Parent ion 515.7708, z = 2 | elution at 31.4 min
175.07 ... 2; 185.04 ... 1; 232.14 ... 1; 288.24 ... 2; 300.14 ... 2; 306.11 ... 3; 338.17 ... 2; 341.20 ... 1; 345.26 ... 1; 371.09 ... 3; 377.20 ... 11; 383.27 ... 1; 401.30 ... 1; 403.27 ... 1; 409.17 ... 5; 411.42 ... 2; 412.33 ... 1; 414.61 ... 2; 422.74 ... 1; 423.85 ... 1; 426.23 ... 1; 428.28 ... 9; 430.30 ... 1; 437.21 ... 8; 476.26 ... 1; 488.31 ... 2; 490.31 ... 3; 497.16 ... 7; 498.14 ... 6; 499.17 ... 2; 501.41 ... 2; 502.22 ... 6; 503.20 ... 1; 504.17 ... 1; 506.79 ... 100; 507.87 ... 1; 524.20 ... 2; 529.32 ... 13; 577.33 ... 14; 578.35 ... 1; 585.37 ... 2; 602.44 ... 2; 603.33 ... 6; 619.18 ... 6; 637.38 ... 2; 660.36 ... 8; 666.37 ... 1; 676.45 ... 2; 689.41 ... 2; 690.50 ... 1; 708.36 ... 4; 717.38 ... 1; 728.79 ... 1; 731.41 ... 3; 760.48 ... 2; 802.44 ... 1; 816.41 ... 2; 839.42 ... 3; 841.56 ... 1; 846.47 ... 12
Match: AIDAMTPVGR (confidence 99%)
Mods: none; Chemical formula: C43H75N13O14S; Calculated mass: 1029.5277 Da; Precursor mass error: -0.6 ppm; Bonds covered: 5 of 9; Order not fixed by the main ion series: A1-I2, P7-R10
Matched peaks: 428.28 y4 | 529.32 y5 | 660.36 y6 | 731.41 y7 | 846.47 y8 | 300.14 b3 | 371.09 b4 | 502.22 b5 | 603.33 b6 | 839.42 b9-NH3 | 506.79 prec-H2O(2+) | 503.20 b5+i

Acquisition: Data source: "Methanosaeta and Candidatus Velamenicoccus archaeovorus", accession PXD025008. Conditions of this sample: run type: fraction series; organism: Methanosaeta and Candidatus Velamenicoccus archaeovorus (enrichment culture); material: cells; medium: methanogenic medium with limonene as carbon source; fraction: gel slice 10. The peptides come from proteins digested with trypsin. Tandem mass spectra were obtained on LTQ Orbitrap Velos by means of CID fragmentation. The fragment scans are low resolution (about ±0.5 m/z).